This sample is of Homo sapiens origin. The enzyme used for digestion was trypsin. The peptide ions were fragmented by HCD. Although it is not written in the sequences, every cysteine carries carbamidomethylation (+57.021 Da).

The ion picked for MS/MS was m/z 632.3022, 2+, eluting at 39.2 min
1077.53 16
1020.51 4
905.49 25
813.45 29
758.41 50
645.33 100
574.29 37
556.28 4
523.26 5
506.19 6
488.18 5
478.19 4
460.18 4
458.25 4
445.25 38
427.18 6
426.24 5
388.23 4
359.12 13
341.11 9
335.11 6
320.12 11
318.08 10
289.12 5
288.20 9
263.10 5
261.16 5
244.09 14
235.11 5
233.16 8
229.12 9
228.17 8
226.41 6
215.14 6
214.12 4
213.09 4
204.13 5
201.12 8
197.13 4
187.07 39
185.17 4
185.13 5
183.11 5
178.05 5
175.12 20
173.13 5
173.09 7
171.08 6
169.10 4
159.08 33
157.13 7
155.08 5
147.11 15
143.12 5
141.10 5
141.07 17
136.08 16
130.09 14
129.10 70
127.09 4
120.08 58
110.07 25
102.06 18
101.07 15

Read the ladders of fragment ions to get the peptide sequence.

Precursor neutral mass is 1262.590 Da (m/z 632.3022, charge state 2+).

y ladder, read from the C-terminal end, beginning with water plus a proton (19.018):
y1 175.12: +156.10 = R
y(n) 388.23: +213.11 = possibly G + R, or N + V
y(n) 445.25: +57.02 = G
y(n) 574.29: +129.04 = E
y(n) 645.33: +71.04 = A
y(n) 758.41: +113.08 = L/I
y(n) 905.49: +147.08 = F
y(n) 1020.51: +115.02 = D
y(n) 1077.53: +57.02 = G
From: last y ion; to: whole peptide (MH+); difference: 186.07 = possibly W, or A + D, or E + G

b series | from N-terminus | start H+ (1.007):
b(n) 187.07: +186.06 = possibly W, or A + D, or E + G
b(n) 244.09: +57.02 = G
b(n) 359.12: +115.03 = D
b(n) 506.19: +147.07 = F

Putting the steps together: [gap 186.06]GDFLAEG[gap 213.11]R. This is not a full sequence. I and L are not distinguished.

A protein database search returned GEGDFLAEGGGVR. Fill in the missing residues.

186.06 = GE (calculated 186.064)
213.11 = GGV (calculated 213.111)
Peptide mass: 1262.589 Da (calculated).

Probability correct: 99%
Fragment assignments: 102.06 [immonium E], 120.08 [immonium F], 157.13 [int LA-28], 159.08 [a2], 175.12 [y1], 185.13 [int LA], 187.07 [b2], 214.12 [int GGV], 233.16 [int FL-28], 235.11 [int DF-28], 244.09 [b3], 261.16 [int FL], 263.10 [int DF], 320.12 [int GDF], 341.11 [b4-18], 359.12 [b4], 388.23 [y4], 445.25 [y5], 478.19 [a5], 488.18 [b5-18], 506.19 [b5], 556.28 [y6-18], 574.29 [y6], 645.33 [y7], 758.41 [y8], 905.49 [y9], 1020.51 [y10], 1077.53 [y11]